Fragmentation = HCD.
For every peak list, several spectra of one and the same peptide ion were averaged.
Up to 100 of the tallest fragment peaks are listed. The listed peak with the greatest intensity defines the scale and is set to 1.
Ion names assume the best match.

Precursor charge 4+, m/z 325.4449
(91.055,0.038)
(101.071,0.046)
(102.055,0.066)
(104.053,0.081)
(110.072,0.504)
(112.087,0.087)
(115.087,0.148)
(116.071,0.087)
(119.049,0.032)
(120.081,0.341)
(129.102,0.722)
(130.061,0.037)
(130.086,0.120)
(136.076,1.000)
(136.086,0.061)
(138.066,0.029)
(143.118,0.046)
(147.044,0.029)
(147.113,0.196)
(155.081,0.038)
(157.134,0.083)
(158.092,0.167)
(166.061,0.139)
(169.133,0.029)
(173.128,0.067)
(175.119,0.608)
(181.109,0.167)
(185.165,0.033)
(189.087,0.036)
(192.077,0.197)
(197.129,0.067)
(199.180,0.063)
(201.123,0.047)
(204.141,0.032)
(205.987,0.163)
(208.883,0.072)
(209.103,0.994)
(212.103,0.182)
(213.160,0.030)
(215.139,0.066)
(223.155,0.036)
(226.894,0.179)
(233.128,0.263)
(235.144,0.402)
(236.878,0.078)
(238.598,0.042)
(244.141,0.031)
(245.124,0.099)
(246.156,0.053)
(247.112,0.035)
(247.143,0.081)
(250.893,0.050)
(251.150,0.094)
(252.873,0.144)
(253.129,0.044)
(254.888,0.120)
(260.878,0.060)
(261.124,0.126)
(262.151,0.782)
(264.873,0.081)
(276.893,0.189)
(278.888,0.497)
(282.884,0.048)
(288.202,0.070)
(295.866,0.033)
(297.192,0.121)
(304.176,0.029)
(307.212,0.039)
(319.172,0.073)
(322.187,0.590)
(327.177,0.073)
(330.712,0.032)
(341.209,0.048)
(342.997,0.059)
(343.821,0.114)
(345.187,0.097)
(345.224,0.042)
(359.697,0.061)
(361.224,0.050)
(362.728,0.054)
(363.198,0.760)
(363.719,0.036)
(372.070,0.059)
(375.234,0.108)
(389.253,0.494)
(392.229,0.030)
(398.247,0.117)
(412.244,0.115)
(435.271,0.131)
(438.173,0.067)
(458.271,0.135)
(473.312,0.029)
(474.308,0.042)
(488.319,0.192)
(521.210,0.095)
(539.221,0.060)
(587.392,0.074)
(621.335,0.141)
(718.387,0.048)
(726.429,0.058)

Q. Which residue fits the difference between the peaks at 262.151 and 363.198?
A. Subtraction gives 101.047, which matches the residue mass of threonine (T) (101.048).

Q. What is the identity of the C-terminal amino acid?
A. R (arginine).

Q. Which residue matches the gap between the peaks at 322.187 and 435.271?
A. Gap 113.084: leucine or isoleucine (L/I), residue mass 113.084.

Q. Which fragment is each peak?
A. 175.119 [y1] | 262.151 [y2] | 363.198 [y3] | 209.103 [b2] | 322.187 [b3] | 435.271 [b4] | 330.712 [b6^2] | 412.244 [b7^2] | 158.092 [y1-NH3] | 244.141 [y2-H2O] | 245.124 [y2-NH3] | 345.187 [y3-H2O] | 458.271 [y4-H2O] | 621.335 [y5-H2O] | 718.387 [y6-H2O] | 359.697 [y6-H2O^2] | 304.176 [b3-H2O] | 181.109 [a2] | 189.087 [int TS] | 197.129 [int LT-H2O] | 215.139 [int LT] | 223.155 [int HL-CO] | 233.128 [int PY-CO] | 251.150 [int HL] | 261.124 [int PY] | 110.072 [Imm-H] | 112.087 [Imm-R-NH3] | 136.076 [Imm-Y]

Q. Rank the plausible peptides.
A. AHLLKPYLTSR
Reliability: 0.99

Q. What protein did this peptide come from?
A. Mechanosensing system component YbdG (ybdG, P0AAT4), residues 288 to 298.